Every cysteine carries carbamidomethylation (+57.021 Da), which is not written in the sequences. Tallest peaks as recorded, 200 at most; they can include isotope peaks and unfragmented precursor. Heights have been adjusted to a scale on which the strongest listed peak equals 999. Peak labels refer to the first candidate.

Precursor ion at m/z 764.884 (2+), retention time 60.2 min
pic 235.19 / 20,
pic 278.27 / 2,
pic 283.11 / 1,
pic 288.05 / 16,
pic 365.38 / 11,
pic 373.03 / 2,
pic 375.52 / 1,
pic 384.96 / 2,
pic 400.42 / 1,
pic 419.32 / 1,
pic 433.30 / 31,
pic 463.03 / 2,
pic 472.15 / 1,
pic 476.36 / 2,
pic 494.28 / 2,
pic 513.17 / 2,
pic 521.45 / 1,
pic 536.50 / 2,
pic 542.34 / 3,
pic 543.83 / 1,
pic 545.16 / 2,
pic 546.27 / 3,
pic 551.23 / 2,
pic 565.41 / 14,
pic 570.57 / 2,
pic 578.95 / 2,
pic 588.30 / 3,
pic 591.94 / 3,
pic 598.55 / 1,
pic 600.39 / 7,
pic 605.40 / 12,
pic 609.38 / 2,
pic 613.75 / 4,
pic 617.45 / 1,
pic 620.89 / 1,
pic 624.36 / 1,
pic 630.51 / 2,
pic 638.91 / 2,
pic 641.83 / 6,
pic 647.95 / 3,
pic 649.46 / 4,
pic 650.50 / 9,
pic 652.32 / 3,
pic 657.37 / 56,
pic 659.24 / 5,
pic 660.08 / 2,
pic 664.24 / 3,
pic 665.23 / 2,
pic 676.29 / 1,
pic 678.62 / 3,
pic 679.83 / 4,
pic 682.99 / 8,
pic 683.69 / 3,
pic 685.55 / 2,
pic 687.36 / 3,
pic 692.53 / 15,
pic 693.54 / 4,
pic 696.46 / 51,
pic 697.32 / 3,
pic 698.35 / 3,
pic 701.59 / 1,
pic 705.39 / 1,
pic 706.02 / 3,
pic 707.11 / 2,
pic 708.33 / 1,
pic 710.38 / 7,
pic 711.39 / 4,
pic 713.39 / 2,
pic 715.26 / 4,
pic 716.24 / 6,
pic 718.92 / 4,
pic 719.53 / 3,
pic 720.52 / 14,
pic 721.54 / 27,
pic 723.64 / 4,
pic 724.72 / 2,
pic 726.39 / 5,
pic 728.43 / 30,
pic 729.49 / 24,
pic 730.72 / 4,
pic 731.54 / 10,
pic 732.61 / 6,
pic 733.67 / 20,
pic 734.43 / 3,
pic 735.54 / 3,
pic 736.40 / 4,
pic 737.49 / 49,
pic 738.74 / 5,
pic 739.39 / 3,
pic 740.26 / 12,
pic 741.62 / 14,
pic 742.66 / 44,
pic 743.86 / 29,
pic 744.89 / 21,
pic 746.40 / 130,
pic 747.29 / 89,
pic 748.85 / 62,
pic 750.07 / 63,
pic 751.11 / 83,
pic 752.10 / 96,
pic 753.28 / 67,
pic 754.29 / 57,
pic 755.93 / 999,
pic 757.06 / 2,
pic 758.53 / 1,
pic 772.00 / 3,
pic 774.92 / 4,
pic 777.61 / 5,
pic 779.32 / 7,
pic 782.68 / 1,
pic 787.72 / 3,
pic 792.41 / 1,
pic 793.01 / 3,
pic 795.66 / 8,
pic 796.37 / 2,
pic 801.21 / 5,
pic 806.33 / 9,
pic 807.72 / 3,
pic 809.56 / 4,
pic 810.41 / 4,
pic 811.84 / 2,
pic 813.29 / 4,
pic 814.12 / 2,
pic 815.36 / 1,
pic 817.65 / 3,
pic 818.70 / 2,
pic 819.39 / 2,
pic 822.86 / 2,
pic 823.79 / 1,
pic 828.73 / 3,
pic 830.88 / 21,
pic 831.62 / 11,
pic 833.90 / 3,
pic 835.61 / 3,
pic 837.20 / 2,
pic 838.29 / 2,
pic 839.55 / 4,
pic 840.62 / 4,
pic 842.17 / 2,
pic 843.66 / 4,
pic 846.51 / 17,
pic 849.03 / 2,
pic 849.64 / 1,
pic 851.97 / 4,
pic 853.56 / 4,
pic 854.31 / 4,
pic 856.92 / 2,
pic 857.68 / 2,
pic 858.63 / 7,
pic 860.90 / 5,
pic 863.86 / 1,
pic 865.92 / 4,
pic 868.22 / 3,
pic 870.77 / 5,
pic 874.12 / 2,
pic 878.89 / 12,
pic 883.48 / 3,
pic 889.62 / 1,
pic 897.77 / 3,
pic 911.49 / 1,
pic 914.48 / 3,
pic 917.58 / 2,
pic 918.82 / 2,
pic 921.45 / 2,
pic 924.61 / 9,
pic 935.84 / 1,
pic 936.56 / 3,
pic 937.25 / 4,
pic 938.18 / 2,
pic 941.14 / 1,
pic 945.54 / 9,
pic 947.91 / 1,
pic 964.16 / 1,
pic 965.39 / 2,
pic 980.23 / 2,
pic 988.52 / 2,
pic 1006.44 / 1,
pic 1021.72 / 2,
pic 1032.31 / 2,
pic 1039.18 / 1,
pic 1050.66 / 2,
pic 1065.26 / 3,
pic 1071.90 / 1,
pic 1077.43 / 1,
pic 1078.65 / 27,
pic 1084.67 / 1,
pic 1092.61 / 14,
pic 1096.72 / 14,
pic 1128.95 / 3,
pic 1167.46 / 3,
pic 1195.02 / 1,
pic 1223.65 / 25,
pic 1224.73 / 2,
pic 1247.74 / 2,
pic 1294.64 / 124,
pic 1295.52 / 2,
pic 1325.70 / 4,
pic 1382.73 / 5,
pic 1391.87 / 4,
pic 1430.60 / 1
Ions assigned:
433.30 → y5
1223.65 → y12
1294.64 → y13
696.46 → y14^2
235.19 → b2
1078.65 → b10-18
755.93 → precursor-18^2
1224.73 → y12 isotope
1295.52 → y13 isotope
Ranked matches:
* HPAMFVIQGDAGTGK [very high]
Mods: none | Formula: C67H105N19O20S | Monoisotopic mass: 1527.7504 Da | Backbone bonds with an ion: 4 of 14 | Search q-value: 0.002 | Protein: Uncharacterized protein YPL245W (YPL245W, Q12179) | Neutral mass: 1527.753 Da

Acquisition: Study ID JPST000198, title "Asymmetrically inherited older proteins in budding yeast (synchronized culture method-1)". The sample derives from Saccharomyces cerevisiae. Proteins were proteolysed with trypsin. Spectra were acquired on LTQ Orbitrap. Expect fragment mass errors of up to 0.5 m/z.